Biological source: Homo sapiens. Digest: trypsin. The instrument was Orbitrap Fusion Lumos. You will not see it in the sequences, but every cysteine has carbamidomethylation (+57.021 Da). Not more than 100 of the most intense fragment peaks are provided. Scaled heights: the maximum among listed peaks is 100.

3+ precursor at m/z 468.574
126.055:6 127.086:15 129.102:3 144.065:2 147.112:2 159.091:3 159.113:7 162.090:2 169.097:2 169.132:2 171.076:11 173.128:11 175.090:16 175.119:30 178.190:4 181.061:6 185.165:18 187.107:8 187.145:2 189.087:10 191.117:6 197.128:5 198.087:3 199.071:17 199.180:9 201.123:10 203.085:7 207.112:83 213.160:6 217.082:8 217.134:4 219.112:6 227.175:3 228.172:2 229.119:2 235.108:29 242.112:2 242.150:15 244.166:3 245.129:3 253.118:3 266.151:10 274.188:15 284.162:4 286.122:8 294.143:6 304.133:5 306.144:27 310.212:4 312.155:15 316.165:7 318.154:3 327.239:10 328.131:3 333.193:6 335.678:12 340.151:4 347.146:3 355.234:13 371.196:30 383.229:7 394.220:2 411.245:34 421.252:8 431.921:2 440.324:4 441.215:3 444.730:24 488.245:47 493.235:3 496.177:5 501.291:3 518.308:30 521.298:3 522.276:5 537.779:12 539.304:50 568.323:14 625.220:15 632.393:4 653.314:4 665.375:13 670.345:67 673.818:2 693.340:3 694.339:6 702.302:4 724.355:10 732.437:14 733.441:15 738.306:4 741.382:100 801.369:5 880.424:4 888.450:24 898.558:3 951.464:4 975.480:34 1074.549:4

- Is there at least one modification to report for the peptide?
  No modification to report.

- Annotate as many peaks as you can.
  159.113 [internal-VS-CO], 169.097 [internal-VS-H2O], 173.128 [internal-SL-CO], 175.090 [internal-AM-CO], 175.119 [y_1], 185.165 [internal-LV-CO], 187.107 [internal-VS], 189.087 [a_2], 191.117 [internal-FA-CO], 199.071 [b_2-H2O], 201.123 [internal-SL], 203.085 [internal-AM], 207.112 [internal-SF-CO], 213.160 [internal-LV], 217.082 [b_2], 219.112 [internal-FA], 235.108 [internal-SF], 274.188 [y_2], 306.144 [internal-SFA], 312.155 [b_3-H2O], 335.678 [y_5++], 371.196 [y_6++], 394.220 [y_3-NH3], 411.245 [y_3], 444.730 [y_7++], 488.245 [y_8++], 522.276 [y_4-NH3], 537.779 [y_9++], 539.304 [y_4], 653.314 [y_5-NH3], 670.345 [y_5], 724.355 [y_6-NH3], 741.382 [y_6], 888.450 [y_7], 975.480 [y_8], 1074.549 [y_9]

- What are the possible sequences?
  ESLVSFAMQHVR (99%)

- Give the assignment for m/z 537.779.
  At m/z 537.779: y_9++, corresponding to the last 9 residues (VSFAMQHVR), charge 2+.

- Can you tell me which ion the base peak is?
  The ion y_6 accounts for m/z 741.382: the last 6 residues (AMQHVR), charge 1+.

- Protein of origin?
  DnaJ homolog subfamily C member 10 (DNAJC10, Q8IXB1), residues 223 to 234.